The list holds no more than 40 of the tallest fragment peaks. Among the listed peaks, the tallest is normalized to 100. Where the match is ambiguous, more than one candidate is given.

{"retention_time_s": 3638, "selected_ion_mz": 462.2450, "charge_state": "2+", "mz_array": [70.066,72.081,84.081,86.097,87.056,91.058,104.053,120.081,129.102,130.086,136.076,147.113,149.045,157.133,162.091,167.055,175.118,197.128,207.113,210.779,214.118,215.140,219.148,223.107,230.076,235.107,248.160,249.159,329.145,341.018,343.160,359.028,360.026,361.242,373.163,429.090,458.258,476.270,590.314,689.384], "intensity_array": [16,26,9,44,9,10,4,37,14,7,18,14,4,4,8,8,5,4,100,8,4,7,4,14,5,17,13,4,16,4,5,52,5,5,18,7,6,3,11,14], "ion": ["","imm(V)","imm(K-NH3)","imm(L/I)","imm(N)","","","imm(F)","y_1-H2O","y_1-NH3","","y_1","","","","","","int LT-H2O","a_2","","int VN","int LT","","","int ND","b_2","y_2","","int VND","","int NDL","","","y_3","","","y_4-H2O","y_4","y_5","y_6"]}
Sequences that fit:
1. SFVNDLTK [0.99]
Mods: none
Chemical formula: C41H66N10O14
Theoretical neutral mass: 922.4760 Da
Precursor mass error: -0.6 ppm
Intensity explained: 66%
Bond coverage: 6 of 7
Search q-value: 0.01
Residues whose order the peaks leave open: S1-F2

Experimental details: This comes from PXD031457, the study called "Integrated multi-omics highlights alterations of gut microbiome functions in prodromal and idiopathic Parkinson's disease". Sample conditions: organism: human gut metagenome; material: feces; clinical group: idiopathic REM sleep behaviour disorder. The peptides come from proteins digested with trypsin. Recorded on Q Exactive HF.